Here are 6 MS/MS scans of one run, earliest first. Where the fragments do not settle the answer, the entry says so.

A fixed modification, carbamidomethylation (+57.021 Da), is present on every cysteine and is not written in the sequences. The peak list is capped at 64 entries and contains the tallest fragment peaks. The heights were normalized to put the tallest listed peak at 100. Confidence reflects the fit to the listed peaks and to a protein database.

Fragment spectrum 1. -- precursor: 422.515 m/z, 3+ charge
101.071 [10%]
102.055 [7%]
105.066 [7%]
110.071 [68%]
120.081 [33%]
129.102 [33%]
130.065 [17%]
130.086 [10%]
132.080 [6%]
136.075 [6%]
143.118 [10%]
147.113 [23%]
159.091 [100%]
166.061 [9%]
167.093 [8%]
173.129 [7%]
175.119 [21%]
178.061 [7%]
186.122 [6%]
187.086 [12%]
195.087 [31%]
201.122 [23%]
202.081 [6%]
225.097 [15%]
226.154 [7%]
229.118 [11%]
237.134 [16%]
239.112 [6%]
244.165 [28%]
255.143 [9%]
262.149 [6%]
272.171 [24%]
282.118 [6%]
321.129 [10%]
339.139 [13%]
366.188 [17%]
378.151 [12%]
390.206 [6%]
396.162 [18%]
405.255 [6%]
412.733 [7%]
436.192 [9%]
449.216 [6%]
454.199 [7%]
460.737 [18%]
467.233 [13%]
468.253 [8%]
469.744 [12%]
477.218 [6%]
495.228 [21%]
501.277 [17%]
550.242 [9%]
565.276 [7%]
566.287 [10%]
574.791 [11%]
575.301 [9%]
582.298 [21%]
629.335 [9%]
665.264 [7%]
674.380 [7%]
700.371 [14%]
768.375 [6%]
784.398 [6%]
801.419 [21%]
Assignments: 175.119 (y1 +R) | 262.149 (y2 +S) | 390.206 (y3 +Q) | 550.242 (y4 +C) | 665.264 (y5 +D) | 225.097 (b2 +HS) | 454.199 (b5 +AGT) | 436.192 (b5-H2O) | 101.071 (immonium Q) | 110.071 (immonium H) | 120.081 (immonium F)
Sequences that fit:
1. HSAGTFDCQSR | strong, 95%
Matched intensity: 21% | Bonds covered: 7 of 10 | Protein: L-ascorbate peroxidase 1, cytosolic (APX1, Q05431) | Observed mass: 1264.523 Da | Termini: one end was not made by the enzyme

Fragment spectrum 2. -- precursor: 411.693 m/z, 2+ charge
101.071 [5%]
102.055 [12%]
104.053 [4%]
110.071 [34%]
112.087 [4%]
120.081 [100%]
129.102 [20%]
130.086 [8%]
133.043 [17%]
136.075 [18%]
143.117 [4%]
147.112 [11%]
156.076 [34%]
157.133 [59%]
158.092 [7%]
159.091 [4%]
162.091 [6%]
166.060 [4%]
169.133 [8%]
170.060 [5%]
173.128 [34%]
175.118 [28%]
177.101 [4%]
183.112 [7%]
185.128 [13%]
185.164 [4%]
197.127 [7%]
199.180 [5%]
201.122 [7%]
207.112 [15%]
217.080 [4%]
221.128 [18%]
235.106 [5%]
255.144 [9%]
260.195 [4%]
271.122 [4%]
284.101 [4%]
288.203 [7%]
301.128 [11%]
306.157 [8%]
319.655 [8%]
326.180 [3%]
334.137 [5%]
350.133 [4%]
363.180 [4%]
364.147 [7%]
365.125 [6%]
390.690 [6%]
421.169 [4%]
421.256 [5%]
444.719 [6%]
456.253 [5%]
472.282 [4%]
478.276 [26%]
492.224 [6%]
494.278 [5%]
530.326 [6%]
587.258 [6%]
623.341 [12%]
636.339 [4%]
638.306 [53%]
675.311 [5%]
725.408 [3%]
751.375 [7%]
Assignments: 156.076 (y1 +H) | 255.144 (y2 +V) | 326.180 (y3 +A) | 675.311 (y6 +SDF) | 235.106 (b2 +FS) | 350.133 (b3 +D) | 207.112 (a2) | 334.137 (internal-DFA) | 421.169 (internal-SDFA) | 110.071 (immonium H) | 120.081 (immonium F)
Sequences that fit:
1. FSDFAVH | moderate, 70%
Observed mass: 821.371 Da

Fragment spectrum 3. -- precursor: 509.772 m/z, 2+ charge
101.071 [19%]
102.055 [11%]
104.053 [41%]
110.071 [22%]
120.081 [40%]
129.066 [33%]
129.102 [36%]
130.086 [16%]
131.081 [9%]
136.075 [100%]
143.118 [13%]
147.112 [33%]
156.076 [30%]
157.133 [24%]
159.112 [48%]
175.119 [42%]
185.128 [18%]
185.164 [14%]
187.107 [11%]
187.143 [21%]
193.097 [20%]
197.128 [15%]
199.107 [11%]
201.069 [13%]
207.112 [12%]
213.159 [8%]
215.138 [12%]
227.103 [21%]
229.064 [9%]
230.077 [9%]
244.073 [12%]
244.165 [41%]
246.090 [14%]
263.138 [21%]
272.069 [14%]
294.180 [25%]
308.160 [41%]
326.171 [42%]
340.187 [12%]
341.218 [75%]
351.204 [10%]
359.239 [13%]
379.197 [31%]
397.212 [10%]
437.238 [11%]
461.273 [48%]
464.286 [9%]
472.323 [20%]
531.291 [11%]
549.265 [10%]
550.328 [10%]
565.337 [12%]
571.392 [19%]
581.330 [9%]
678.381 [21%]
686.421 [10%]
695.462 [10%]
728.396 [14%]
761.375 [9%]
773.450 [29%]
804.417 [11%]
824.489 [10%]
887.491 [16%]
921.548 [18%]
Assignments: 175.119 (y1 +R) | 359.239 (y3 +AI) | 472.323 (y4 +I) | 571.392 (y5 +V) | 686.421 (y6 +D) | 773.450 (y7 +S) | 887.491 (y8 +N) | 246.090 (b2 +MN) | 229.064 (b2-NH3) | 104.053 (immonium M)
Sequences that fit:
1. MNSDVIAIR | very strong, 99%
Matched intensity: 15% | Bonds covered: 7 of 8 | Observed mass: 1017.529 Da | Termini: one end was not made by the enzyme

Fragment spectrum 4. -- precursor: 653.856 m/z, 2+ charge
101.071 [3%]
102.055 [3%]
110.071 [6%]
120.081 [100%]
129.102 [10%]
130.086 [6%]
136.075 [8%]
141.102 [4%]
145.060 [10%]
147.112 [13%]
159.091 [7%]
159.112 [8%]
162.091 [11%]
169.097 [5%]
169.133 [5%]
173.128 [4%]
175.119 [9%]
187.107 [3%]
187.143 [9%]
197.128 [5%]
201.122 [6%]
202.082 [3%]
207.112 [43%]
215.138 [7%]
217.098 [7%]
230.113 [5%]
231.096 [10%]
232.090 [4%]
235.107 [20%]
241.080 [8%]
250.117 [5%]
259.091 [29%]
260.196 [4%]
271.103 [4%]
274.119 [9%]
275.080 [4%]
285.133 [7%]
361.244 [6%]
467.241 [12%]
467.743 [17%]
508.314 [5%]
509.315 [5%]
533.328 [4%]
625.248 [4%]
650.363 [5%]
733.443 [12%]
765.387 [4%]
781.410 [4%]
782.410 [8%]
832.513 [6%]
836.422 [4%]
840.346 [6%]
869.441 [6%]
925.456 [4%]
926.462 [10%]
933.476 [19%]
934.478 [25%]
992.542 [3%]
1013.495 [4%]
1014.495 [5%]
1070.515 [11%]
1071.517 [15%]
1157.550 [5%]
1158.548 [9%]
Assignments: 147.112 (y1 +K) | 533.328 (y5) | 733.443 (y7 +TV) | 832.513 (y8 +V) | 992.542 (y9 +C) | 201.122 (b2 +IS) | 129.102 (y1-H2O) | 130.086 (y1-NH3) | 173.128 (a2)
Sequences that fit:
1. ISNCVTVTLTAK | strong, 90%
Matched intensity: 10% | Bonds covered: 6 of 11 | Protein: Putative retroelement pol polyprotein (At2g06950, Q9SLL4) | Observed mass: 1305.697 Da | Termini: one end was not made by the enzyme

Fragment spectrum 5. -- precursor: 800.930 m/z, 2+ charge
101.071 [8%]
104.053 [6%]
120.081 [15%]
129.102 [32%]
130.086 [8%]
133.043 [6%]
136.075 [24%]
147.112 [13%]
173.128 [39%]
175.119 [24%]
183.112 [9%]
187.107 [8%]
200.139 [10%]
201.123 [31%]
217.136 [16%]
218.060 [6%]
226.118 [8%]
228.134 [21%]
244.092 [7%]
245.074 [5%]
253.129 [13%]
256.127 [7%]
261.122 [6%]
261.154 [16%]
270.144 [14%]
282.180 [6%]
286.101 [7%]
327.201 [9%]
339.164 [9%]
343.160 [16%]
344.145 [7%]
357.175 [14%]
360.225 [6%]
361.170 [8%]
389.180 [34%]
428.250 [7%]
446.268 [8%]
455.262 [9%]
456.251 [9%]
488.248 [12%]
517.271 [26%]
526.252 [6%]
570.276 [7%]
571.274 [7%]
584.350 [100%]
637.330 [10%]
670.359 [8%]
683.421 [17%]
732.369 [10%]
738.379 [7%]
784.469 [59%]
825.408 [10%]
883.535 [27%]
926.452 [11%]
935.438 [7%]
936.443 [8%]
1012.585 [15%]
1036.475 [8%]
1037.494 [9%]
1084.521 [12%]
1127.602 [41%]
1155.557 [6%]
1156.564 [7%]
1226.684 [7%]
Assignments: 175.119 (y1 +R) | 584.350 (y6) | 683.421 (y7 +V) | 784.469 (y8 +T) | 883.535 (y9 +V) | 1012.585 (y10 +E) | 1127.602 (y11 +D) | 1226.684 (y12 +V) | 201.123 (b2 +IS) | 183.112 (b2-H2O) | 270.144 (b3-H2O) | 357.175 (b4-H2O) | 456.251 (b5-H2O) | 571.274 (b6-H2O) | 173.128 (a2) | 187.107 (internal-SV) | 226.118 (internal-PGA) | 245.074 (internal-DE) | 344.145 (internal-VDE) | 361.170 (internal-SSSV)
Sequences that fit:
1. ISSSVDEVTVPGALAR | very strong, 99%
Matched intensity: 48% | Bonds covered: 9 of 15 | Observed mass: 1599.845 Da | Termini: one end was not made by the enzyme

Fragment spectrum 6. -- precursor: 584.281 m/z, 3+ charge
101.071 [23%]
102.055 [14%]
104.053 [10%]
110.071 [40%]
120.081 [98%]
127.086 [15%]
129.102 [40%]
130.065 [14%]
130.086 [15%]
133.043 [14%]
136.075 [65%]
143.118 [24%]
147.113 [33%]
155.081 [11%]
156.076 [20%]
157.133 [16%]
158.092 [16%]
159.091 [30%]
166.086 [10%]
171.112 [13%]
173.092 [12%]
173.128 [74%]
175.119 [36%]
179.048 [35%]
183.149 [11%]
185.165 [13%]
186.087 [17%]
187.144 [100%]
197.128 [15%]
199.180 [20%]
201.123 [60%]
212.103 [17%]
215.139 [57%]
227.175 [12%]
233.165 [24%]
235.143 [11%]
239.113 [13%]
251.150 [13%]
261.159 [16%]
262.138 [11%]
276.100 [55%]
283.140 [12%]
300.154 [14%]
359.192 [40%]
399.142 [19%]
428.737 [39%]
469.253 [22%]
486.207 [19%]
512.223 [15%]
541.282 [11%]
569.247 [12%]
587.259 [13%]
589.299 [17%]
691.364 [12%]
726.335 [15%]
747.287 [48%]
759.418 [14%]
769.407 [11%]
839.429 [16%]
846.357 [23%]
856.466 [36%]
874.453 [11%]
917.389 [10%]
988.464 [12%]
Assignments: 179.048 (y1 +C) | 486.207 (y4 +HLG) | 587.259 (y5 +T) | 747.287 (y6 +C) | 846.357 (y7 +V) | 917.389 (y8 +A) | 215.139 (b2 +TL) | 569.247 (y5-H2O) | 197.128 (b2-H2O) | 589.299 (b6-H2O) | 187.144 (a2) | 399.142 (internal-CTH) | 512.223 (internal-CTHL) | 110.071 (immonium H) | 133.043 (immonium C(cam)) | 136.075 (immonium Y)
Sequences that fit:
1. TLATYGINAVCTHLGC | strong, 90%
Matched intensity: 32% | Bonds covered: 7 of 15 | Observed mass: 1749.821 Da | Termini: one end was not made by the enzyme

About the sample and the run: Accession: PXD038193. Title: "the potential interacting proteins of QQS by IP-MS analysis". The sample under study is from Arabidopsis thaliana. The protease here was trypsin. MS2 spectra: HCD, acquired on LTQ.